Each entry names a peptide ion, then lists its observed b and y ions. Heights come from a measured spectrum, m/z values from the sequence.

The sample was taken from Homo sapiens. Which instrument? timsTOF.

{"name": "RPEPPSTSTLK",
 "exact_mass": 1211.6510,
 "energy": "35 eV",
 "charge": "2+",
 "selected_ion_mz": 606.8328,
 "moz": [254.161,361.245,383.204,448.277,480.257,549.324,664.341,733.409,765.389,830.462,852.421,953.469,959.504,1066.553],
 "intensity": [49,84,83,64,68,22,39,45,70,84,67,100,33,16],
 "ann": ["b2","y3","b3","y4","b4","y5","b6","y7","b7","y8","b8","b9","y9","b10"]}

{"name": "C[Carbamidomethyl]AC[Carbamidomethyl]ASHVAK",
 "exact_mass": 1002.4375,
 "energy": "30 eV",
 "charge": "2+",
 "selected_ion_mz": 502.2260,
 "moz": [392.106,454.277,541.309,612.346,687.234,772.377,786.302,843.414,857.339],
 "intensity": [37,100,58,68,50,39,48,71,23],
 "ann": ["b3","y4","y5","y6","b6","y7","b7","y8","b8"]}

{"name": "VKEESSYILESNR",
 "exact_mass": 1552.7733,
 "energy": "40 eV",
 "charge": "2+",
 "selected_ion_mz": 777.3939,
 "moz": [289.162,357.213,376.194,486.256,505.237,618.321,731.405,823.383,894.468,936.467,981.500,1049.551,1068.532,1178.594,1326.617,1454.712],
 "intensity": [95,59,100,63,47,78,65,56,66,50,94,32,74,32,32,70],
 "ann": ["y2","b3","y3","b4","y4","y5","y6","b7","y7","b8","y8","b9","y9","b10","y11","y12"]}

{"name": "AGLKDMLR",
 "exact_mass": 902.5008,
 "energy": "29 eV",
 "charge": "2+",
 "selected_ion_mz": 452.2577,
 "moz": [419.243,485.272,534.270,616.312,662.365,775.449],
 "intensity": [9,2,8,13,100,8],
 "ann": ["y3","b5","y4","b6","y5","y6"]}

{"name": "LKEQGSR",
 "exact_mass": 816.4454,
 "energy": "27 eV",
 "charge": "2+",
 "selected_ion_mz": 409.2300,
 "moz": [319.172,371.229,447.231,576.274,643.341,704.369],
 "intensity": [20,34,33,100,13,36],
 "ann": ["y3","b3","y4","y5","b6","y6"]}

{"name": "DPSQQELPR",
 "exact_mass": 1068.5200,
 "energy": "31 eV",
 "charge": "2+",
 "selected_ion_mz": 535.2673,
 "moz": [213.087,272.172,300.119,385.256,428.178,514.298,556.236,642.357,685.279,770.416,798.363,857.448,954.500],
 "intensity": [1,27,11,27,10,63,13,100,17,40,6,85,4],
 "ann": ["b2","y2","b3","y3","b4","y4","b5","y5","b6","y6","b7","y7","y8"]}

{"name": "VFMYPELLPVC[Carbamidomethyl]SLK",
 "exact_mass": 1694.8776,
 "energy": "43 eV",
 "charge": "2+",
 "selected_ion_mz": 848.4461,
 "moz": [247.144,378.185,541.248,703.381,816.465,880.427,993.511,1058.591,1155.644],
 "intensity": [70,92,100,68,40,27,74,62,73],
 "ann": ["b2","b3","b4","y6","y7","b7","b8","y9","y10"]}